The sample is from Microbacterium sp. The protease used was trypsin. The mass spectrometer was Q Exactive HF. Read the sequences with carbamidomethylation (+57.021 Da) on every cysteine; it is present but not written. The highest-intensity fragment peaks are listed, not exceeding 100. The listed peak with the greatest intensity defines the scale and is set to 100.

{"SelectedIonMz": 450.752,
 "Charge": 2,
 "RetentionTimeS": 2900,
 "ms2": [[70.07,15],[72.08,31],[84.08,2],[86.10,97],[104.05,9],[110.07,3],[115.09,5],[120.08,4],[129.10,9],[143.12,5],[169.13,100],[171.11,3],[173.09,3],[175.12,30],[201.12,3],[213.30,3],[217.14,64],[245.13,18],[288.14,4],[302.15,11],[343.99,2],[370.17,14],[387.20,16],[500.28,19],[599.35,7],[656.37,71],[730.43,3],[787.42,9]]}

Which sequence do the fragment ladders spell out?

In neutral form, the 2+ precursor at m/z 450.752 has a mass of 899.489 Da.

y series, read from the C-terminus, starting from water plus a proton (19.018):
y1 175.12: +156.10 = R
y3 387.20: +212.08 = a gap consistent with D + P
y4 500.28: +113.08 = L/I
y5 599.35: +99.07 = V
y6 656.37: +57.02 = G
y7 787.42: +131.05 = M
From the end of the y ladder to the whole peptide (MH+): 113.08 = L/I

b ladder as read from the N-terminus, with a proton (1.007) as the base:
b2 245.13: +244.12 = a gap consistent with F + P, or L/I + M
b3 302.15: +57.02 = G

These steps get as far as LMGVL<212.08>R, leaving the gaps open. Read L as L or I.

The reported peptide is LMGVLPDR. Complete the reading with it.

Gap 212.08 -> PD (212.080)
Total: 899.490 Da calculated, 899.489 Da from the precursor.

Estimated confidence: 0.99
Interpreted peaks: 175.12 is y1+ +R, 387.20 is y3+ +PD, 500.28 is y4+ +L, 599.35 is y5+ +V, 656.37 is y6+ +G, 787.42 is y7+ +M, 245.13 is b2+ +LM, 302.15 is b3+ +G, 370.17 is y3-NH3+, 217.14 is a2+, 288.14 is internal-MGV, 70.07 is imm P, 72.08 is imm V, 86.10 is imm L/I, 104.05 is imm M